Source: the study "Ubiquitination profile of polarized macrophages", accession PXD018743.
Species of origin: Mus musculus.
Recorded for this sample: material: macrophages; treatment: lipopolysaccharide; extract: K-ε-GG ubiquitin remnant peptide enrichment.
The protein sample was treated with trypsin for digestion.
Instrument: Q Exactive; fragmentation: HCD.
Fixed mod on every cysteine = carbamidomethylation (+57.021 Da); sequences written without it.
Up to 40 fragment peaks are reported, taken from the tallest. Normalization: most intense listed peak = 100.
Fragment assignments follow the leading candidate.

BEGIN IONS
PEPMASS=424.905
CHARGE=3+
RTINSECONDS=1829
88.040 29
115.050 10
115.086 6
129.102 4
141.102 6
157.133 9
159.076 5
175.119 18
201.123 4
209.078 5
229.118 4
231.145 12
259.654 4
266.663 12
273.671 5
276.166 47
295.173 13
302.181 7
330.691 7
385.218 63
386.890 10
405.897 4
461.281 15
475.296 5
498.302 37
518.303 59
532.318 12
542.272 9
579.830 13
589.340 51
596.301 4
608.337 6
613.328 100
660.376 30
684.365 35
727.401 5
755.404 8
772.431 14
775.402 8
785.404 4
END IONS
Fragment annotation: 613.328 (b(5)) | 385.218 (b(3)) | 518.303 (y(3)) | 589.340 (y(4)) | 276.166 (y(2)) | 498.302 (b(4)) | 684.365 (b(6)) | 660.376 (y(5)) | 88.040 (D immonium) | 175.119 (y(1)) | 295.173 (y(4)++) | 755.404 (b(7)) | 775.402 (y(6)) | 330.691 (y(5)++) | 596.301 (b(5)-NH3) | 259.654 (y(3)++) | 201.123 (internal LD-CO) | 229.118 (internal LD)
What it could be:
1. RLDLDAAK[GG]TR [0.99]
Calculated monoisotopic mass: 1271.6946 Da
Bond coverage: 7 of 9
Source protein: Endophilin-B1 (Sh3glb1, Q9JK48)